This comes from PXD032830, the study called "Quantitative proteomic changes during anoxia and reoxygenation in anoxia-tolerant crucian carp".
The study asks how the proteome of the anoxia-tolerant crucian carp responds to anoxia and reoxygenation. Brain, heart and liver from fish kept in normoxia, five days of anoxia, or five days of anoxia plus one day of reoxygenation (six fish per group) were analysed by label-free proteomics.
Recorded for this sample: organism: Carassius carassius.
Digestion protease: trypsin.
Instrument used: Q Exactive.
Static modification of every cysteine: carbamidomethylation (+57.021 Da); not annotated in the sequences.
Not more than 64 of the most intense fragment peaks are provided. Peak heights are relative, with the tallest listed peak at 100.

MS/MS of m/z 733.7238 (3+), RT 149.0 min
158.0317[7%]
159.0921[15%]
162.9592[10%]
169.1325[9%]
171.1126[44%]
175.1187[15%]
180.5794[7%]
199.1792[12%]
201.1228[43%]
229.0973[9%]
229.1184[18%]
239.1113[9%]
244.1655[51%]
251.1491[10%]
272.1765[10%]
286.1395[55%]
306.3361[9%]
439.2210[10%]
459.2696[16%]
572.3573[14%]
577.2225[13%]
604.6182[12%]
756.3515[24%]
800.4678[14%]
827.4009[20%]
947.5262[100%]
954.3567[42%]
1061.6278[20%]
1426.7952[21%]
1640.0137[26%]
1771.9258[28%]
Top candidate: AVDLFLNNDHLFEVLGNLR 90%
Mods: none | Elemental formula: C100H155N27O29 | Calculated monoisotopic mass: 2198.1484 Da | Precursor error: +0.5 ppm | Intensity explained: 51% | Bonds covered: 7 of 18 | Measured neutral mass: 2198.150 Da | Residues whose order the peaks leave open: A1-V2, L4-L11, E13-V14, G16-L18
Marked peaks: 171.1126 -> b(2), 175.1187 -> y(1), 201.1228 -> internal-DL-CO, 229.1184 -> internal-DL, 251.1491 -> internal-HL, 286.1395 -> b(3), 459.2696 -> y(4), 572.3573 -> y(5), 756.3515 -> b(13)-NH3++, 800.4678 -> y(7), 947.5262 -> y(8)